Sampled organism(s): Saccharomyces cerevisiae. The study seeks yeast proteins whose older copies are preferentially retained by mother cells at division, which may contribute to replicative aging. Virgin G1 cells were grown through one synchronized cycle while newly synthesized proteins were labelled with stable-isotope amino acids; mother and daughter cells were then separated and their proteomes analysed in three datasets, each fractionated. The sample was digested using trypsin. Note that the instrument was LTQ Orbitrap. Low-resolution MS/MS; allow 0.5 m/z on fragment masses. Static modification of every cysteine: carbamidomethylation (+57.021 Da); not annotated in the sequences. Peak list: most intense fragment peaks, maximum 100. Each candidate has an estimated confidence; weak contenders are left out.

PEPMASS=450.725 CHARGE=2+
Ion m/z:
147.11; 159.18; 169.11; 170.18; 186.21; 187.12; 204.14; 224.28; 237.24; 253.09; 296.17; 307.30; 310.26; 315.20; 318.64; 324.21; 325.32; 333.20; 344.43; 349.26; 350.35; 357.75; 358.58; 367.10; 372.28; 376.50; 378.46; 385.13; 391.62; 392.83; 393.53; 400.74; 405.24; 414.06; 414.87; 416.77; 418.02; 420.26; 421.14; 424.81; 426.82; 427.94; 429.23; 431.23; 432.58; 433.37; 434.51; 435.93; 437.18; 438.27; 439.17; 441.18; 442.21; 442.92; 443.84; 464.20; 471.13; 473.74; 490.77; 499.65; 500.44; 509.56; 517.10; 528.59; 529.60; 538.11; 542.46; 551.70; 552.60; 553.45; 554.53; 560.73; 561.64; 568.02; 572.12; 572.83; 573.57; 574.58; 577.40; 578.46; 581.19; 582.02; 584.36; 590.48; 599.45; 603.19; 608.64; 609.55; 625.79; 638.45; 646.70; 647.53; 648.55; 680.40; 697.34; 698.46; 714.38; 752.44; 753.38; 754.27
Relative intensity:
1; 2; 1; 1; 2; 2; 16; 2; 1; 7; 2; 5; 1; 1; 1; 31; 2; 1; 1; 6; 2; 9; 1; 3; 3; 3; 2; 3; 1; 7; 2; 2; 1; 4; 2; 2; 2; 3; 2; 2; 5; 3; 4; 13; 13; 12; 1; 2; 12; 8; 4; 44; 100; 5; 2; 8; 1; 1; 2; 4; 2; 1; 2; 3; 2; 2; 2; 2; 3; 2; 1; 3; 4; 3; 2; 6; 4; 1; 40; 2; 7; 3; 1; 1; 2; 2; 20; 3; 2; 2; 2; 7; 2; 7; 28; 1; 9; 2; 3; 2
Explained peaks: 442.21 (precursor-H2O++), 577.40 (y5+), 324.21 (b2+), 697.34 (b5+), 204.14 (y2+), 437.18 (b3+), 357.75 (y6++), 714.38 (y6+), 464.20 (y4+), 578.46 (y5+ 13C), 698.46 (b5+ 13C)
Match: WHIMEGK, 99%
Mods: none
Molecular formula: C41H61N11O10S
Precursor neutral mass: 899.435 Da
Stretches of unproven order: M4-E5, G6-K7